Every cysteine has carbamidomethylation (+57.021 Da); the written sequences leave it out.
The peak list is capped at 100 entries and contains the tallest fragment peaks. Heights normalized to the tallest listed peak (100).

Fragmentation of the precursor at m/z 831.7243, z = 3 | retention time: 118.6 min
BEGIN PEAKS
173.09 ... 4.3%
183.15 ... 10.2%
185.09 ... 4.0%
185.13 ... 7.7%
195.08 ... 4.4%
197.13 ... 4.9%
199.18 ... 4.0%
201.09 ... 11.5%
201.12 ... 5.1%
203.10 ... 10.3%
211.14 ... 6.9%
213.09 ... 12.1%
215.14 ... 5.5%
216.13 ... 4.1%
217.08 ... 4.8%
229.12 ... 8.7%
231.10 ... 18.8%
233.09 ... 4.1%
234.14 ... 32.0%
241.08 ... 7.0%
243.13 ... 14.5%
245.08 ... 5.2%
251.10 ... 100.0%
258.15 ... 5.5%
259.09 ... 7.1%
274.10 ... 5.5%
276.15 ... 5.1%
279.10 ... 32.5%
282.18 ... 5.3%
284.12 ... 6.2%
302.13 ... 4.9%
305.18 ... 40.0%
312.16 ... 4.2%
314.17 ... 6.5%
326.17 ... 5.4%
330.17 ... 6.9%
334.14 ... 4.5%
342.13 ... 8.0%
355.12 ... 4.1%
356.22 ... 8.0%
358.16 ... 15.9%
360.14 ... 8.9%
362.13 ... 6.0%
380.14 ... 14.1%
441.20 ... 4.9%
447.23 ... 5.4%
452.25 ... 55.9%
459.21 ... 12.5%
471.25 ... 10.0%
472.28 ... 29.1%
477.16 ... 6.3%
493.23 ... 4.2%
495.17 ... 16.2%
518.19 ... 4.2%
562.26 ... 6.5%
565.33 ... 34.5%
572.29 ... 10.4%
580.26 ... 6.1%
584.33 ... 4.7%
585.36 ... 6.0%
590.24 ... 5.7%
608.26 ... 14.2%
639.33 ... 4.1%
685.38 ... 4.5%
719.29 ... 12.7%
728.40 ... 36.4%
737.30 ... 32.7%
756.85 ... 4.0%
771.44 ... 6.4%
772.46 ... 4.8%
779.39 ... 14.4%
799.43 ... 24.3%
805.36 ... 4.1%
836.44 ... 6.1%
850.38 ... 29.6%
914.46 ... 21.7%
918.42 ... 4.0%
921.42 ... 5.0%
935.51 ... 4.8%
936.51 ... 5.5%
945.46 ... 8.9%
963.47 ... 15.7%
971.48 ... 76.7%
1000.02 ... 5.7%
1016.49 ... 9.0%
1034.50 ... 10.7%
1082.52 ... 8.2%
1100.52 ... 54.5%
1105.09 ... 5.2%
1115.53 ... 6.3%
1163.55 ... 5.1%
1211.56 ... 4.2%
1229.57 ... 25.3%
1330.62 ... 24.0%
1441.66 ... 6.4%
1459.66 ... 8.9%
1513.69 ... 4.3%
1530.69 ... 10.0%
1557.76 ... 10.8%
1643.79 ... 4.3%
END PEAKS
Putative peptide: DYTDLEILAETEEGDAYLFASK
Estimated confidence: high
Also possible: none found
Modifications: none
Formula: C111H165N23O42
Precursor error: +1.1 ppm
Intensity explained: 80%
Backbone bonds with an ion: 19 of 21
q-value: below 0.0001
Organism: Escherichia coli
Peak assignments:
  234.14 y2 +SK
  305.18 y3 +A
  452.25 y4 +F
  565.33 y5 +L
  728.40 y6 +Y
  799.43 y7 +A
  914.46 y8 +D
  971.48 y9 +G
  1100.52 y10 +E
  1229.57 y11 +E
  1330.62 y12 +T
  1459.66 y13 +E
  1530.69 y14 +A
  1643.79 y15 +L
  279.10 b2 +DY
  380.14 b3 +T
  495.17 b4 +D
  608.26 b5 +L
  737.30 b6 +E
  850.38 b7 +I
  963.47 b8 +L
  1034.50 b9 +A
  1163.55 b10 +E
  216.13 y2-18
  1082.52 y10-18
  1211.56 y11-18
  1441.66 y13-18
  756.85 y14-18^2
  362.13 b3-18
  477.16 b4-18
  590.24 b5-18
  719.29 b6-18
  945.46 b8-18
  1016.49 b9-18
  251.10 a2
  580.26 a5
  173.09 int AE-28
  185.13 int LA
  201.09 int AE
  201.12 int DL-28
  203.10 int ET-28
  213.09 int ET-18
  215.14 int LE-28
  217.08 int TD
  229.12 int DL
  231.10 int ET
  241.08 int EE-18
  243.13 int LE
  259.09 int EE
  284.12 int AET-18
  302.13 int AET
  312.16 int TDL-18
  314.17 int LAE
  330.17 int TDL
  342.13 int ETE-18
  356.22 int LEI
  358.16 int DLE
  360.14 int ETE
  459.21 int TDLE
  471.25 int DLEI
  493.23 int YTDL

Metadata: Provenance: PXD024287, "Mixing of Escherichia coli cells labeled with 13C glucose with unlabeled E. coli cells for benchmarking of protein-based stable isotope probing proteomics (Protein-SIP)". The sample originates from Escherichia coli. Sample details: strain: K-12; material: cell pellet; medium: M9 minimal medium with glucose. The proteins were cleaved with trypsin. Instrument: Q Exactive Plus (fragmentation by HCD).